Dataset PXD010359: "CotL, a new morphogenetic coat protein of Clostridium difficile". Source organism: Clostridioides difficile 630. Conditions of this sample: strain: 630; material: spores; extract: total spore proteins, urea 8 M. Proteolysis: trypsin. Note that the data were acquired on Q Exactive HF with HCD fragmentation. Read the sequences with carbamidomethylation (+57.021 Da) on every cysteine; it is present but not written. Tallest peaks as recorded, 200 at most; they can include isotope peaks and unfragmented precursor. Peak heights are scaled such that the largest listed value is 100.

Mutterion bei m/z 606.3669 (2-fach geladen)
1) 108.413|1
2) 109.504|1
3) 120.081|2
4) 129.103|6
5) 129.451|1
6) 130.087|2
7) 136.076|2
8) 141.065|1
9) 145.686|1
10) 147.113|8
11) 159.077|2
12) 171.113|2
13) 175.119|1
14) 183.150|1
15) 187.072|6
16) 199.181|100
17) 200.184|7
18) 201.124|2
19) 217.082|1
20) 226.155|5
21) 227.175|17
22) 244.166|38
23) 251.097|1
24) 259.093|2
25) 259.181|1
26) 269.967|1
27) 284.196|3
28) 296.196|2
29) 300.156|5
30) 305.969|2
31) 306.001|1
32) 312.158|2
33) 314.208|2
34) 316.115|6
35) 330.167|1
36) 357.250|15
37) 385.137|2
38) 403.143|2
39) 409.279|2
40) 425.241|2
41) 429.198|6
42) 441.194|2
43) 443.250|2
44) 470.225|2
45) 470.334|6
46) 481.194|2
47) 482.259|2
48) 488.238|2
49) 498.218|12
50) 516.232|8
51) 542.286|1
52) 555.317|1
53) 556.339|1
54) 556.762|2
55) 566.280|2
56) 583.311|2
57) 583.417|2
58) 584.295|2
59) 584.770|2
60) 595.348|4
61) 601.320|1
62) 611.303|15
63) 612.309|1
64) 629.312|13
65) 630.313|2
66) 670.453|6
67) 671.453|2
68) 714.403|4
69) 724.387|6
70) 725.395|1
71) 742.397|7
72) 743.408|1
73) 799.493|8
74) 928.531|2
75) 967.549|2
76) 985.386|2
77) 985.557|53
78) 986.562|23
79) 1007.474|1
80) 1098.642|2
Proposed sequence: LIGEESIILPK
Estimated probability: 0.99
Modified residues: none | Mass error: +1.6 ppm | Backbone bonds with an ion: 10 of 10 | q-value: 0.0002 | Measured neutral mass: 1210.719 Da
Marked peaks: 129.10 is y1-H2O | 130.09 is y1-NH3 | 147.11 is y1 | 159.08 is int. GE-CO | 171.11 is int. IG | 187.07 is int. GE | 199.18 is a2 | 200.18 is a2 iso1 | 201.12 is int. SI | 217.08 is int. ES | 226.16 is y2-H2O | 227.18 is b2 | 244.17 is y2 | 259.09 is int. EE | 284.20 is b3 | 296.20 is int. SII-H2O | 300.16 is int. IGE | 312.16 is int. ESI-H2O | 314.21 is int. SII | 316.12 is int. GEE | 330.17 is int. ESI | 357.25 is y3 | 403.14 is int. GEES | 429.20 is int. IGEE | 443.25 is int. ESII | 470.33 is y4 | 542.29 is b5 | 583.42 is y5 | 601.32 is a6 | 611.30 is b6-H2O | 612.31 is b6-H2O iso1 | 629.31 is b6 | 630.31 is b6 iso1 | 670.45 is y6 | 671.45 is y6 iso1 | 714.40 is a7 | 724.39 is b7-H2O | 725.40 is b7-H2O iso1 | 742.40 is b7 | 799.49 is y7 | 928.53 is y8 | 967.55 is y9-H2O | 985.56 is y9 | 986.56 is y9 iso1 | 1098.64 is y10